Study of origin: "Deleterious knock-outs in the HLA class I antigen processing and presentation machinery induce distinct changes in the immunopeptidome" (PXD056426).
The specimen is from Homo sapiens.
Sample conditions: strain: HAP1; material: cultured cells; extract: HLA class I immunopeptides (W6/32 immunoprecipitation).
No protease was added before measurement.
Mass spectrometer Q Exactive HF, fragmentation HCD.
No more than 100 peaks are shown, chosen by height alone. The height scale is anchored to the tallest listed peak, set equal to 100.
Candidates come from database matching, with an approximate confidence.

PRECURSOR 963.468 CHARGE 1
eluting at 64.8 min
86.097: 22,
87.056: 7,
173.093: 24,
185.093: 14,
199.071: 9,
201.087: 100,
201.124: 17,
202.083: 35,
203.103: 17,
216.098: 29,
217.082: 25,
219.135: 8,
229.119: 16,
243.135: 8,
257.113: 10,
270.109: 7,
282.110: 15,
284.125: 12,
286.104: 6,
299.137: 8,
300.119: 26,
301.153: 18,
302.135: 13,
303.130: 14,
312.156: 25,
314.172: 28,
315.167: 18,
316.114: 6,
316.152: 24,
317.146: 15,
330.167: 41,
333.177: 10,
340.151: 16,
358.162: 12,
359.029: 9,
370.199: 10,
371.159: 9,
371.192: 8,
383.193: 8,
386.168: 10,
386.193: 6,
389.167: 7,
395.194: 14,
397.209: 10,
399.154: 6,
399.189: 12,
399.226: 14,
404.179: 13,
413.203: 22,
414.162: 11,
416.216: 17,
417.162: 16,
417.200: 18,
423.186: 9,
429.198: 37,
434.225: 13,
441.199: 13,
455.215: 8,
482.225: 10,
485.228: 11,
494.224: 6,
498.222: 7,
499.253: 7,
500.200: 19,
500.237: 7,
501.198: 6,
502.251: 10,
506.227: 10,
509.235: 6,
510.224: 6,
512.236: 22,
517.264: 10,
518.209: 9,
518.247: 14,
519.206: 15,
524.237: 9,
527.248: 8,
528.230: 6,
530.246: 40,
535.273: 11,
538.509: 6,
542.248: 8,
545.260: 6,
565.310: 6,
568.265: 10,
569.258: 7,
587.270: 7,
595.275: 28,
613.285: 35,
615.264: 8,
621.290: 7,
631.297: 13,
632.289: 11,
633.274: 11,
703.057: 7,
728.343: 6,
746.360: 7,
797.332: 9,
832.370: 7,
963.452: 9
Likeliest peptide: AELDTTNSL - confident
Theoretical neutral mass: 962.4557 Da
Explained intensity: 46%
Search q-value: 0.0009
From protein: ADP-ribosylation factor-binding protein GGA3 (GGA3, Q9NZ52)
Location: 330-338
Residues the ladder does not order: A1-E2
Assignments: 86.097 [L/I immonium] | 87.056 [N immonium] | 173.093 [a2] | 201.087 [b2] | 201.124 [y2-H2O] | 219.135 [y2] | 299.137 [internal TTN-H2O] | 303.130 [internal TNS] | 312.156 [internal LDT-H2O] | 314.172 [b3] | 315.167 [y3-H2O] | 317.146 [internal TTN] | 330.167 [internal LDT] | 333.177 [y3] | 340.151 [internal ELD-H2O] | 358.162 [internal ELD] | 404.179 [internal TTNS] | 416.216 [y4-H2O] | 417.200 [y4-NH3] | 429.198 [b4] | 434.225 [y4] | 502.251 [a5] | 512.236 [b5-H2O] | 517.264 [y5-H2O] | 518.247 [y5-NH3] | 530.246 [b5] | 535.273 [y5] | 613.285 [b6-H2O] | 631.297 [b6] | 632.289 [y6-H2O] | 633.274 [y6-NH3] | 746.360 [y7-NH3] | 832.370 [b8]